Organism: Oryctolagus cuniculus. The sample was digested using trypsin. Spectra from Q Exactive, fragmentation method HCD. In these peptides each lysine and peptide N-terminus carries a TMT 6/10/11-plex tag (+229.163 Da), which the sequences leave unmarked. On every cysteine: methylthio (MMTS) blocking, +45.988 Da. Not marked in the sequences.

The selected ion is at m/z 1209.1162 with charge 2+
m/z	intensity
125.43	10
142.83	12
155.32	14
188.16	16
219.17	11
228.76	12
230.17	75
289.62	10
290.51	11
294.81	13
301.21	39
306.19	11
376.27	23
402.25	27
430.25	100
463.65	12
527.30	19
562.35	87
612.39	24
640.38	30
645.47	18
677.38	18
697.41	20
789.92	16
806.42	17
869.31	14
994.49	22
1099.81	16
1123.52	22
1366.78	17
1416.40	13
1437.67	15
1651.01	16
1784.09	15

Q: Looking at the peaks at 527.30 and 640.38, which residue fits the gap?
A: A difference of 113.08 is observed; it matches leucine or isoleucine (L/I), residue mass 113.08.

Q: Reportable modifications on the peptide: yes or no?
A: No modifications to list.

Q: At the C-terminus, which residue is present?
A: It is lysine (K).

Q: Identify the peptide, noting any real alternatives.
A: {"AEPLGPWSQVEGMEDWK": 0.99}

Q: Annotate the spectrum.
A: 230.17 is tag ion | 301.21 is b1 | 376.27 is y1 | 402.25 is a2 | 430.25 is b2 | 527.30 is b3 | 562.35 is y2 | 612.39 is a4 | 640.38 is b4 | 677.38 is y3 | 697.41 is b5 | 806.42 is y4 | 994.49 is y6 | 1123.52 is y7 | 1437.67 is y10